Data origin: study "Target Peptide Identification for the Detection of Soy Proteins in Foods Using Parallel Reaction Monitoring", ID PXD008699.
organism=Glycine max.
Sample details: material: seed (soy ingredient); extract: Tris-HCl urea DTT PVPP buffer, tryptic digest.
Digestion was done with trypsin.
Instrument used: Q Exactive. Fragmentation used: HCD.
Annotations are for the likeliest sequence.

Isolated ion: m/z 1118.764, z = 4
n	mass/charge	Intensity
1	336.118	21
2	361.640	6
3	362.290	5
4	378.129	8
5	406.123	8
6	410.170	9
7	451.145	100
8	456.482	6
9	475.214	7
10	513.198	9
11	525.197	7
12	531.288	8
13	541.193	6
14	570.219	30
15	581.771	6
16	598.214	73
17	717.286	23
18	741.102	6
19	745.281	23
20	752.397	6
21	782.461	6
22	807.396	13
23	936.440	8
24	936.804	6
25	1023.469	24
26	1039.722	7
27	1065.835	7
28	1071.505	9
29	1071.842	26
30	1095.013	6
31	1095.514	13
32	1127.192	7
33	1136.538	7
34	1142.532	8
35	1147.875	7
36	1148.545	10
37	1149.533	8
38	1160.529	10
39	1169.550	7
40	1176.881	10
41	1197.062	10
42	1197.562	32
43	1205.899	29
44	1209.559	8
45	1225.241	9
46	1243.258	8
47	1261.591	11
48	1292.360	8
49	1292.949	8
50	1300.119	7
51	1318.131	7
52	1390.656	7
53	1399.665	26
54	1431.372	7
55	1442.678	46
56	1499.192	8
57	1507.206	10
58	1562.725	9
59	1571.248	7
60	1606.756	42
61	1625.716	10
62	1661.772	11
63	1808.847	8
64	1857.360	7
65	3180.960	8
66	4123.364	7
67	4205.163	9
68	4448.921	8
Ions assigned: 531.288 -> y4 | 807.396 -> y6 | 936.440 -> y7 | 1023.469 -> y8 | 1160.529 -> y9 | 1095.013 -> y18(2+) | 1197.062 -> y20(2+) | 1442.678 -> y24(2+) | 1243.258 -> y32(3+) | 336.118 -> b2 | 451.145 -> b3 | 598.214 -> b4 | 745.281 -> b5 | 1390.656 -> y23-17(2+) | 1661.772 -> y28-17(2+) | 570.219 -> a4 | 717.286 -> a5 | 378.129 -> DDF internal | 410.170 -> DFF internal | 525.197 -> DDFF internal | 1095.514 -> y18(2+) iso1
Top candidate: [+57.0215]-YDDFFLSSTQAQQSYLQGFSHNILETSFHSEFEEINR, probability 0.40
Neutral mass: 4471.027 Da